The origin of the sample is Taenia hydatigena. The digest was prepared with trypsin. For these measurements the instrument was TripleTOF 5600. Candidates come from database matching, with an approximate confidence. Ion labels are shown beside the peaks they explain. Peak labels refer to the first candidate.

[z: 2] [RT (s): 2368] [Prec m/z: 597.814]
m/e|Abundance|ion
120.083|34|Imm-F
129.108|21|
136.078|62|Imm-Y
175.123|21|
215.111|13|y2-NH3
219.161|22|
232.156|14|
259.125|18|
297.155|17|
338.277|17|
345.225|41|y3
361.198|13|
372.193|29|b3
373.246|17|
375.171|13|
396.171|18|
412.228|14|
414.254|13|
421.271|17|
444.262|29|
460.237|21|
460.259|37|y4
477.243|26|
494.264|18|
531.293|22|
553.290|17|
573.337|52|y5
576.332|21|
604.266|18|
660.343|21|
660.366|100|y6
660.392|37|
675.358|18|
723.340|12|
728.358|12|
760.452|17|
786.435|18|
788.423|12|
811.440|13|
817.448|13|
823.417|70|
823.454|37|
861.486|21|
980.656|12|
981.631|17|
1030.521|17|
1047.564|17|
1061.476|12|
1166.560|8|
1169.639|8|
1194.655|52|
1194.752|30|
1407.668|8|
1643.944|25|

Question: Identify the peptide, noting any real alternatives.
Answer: (-17.03)-QFIYSIDLGR, probability 90%

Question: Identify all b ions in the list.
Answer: b3.